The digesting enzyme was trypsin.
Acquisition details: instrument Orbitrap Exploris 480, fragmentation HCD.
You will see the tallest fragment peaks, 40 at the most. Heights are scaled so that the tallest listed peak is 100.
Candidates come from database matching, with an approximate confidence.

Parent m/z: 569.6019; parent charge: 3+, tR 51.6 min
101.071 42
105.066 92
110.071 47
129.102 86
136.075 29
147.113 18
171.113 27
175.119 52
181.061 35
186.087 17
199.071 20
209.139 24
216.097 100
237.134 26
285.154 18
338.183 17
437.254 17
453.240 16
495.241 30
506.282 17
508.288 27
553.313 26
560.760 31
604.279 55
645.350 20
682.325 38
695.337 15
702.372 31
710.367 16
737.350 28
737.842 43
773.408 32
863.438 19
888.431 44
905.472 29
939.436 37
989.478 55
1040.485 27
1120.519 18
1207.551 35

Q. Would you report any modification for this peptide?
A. No, there is none to report.

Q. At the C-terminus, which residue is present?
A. Arginine [R].

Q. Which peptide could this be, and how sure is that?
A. SQQGVSMTDAGHAVYR
Confidence: almost certain, 99%

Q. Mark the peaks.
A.
b2 216.10
y9 989.48
y11^2 604.28
y1 175.12
imm H 110.07
y8 888.43
y14-17^2 737.84
imm Q 101.07
y13^2 682.33
y11 1207.55
y7 773.41
y10^2 560.76
y6 702.37
y9^2 495.24
imm Y 136.08
y14-18^2 737.35
y4 508.29
int. AV 171.11
b2-17 199.07
y5 645.35
y10 1120.52
int. QGV 285.15
int. QG 186.09
y2 338.18
y3 437.25

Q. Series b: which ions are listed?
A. b2.

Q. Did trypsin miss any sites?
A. No, none.

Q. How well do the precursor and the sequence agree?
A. Theoretical m/z = 569.6020, thus error = -0.2 ppm.